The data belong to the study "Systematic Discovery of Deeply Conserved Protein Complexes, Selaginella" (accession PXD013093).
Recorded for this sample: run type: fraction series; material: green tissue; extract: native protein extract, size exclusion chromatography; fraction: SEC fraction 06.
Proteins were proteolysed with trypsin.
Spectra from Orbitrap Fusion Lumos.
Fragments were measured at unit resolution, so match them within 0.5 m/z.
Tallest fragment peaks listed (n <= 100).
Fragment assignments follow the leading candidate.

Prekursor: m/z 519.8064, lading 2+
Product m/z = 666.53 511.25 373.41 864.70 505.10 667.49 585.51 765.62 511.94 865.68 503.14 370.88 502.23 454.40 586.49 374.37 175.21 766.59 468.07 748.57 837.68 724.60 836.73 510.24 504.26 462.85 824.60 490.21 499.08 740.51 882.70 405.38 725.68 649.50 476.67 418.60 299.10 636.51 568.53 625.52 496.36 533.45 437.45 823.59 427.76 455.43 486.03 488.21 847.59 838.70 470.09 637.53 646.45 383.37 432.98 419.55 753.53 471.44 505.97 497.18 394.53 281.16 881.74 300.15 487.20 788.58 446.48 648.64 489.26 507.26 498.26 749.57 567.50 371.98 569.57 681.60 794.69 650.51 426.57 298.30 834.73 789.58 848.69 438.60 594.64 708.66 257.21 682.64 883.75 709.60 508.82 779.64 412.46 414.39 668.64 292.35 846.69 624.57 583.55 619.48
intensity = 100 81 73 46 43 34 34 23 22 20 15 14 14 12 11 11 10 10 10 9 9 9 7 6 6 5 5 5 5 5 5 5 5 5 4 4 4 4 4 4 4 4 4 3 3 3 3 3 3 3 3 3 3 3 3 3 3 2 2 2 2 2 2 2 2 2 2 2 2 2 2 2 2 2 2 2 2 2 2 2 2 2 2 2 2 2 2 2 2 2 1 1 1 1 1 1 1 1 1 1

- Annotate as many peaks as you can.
  175.21: y1 | 373.41: y3 | 374.37: y3 isotope | 437.45: b4-NH3 | 454.40: b4 | 455.43: b4 isotope | 471.44: y4-NH3 | 511.25: precursor-H2O^2+ | 533.45: b5-H2O | 568.53: y5-NH3 | 569.57: y5-NH3 isotope | 585.51: y5 | 586.49: y5 isotope | 649.50: b6-NH3 | 650.51: b6-NH3 isotope | 666.53: b6 | 667.49: b6 isotope | 724.60: y6-NH3 | 725.68: y6-NH3 isotope | 748.57: b7-NH3 | 749.57: b7-NH3 isotope | 765.62: b7 | 766.59: b7 isotope | 837.68: y7-NH3 | 838.70: y7-NH3 isotope | 847.59: b8-NH3 | 848.69: b8-NH3 isotope | 864.70: b8 | 865.68: b8 isotope

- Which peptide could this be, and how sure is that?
  SPIRPDVVR
Match probability: 99%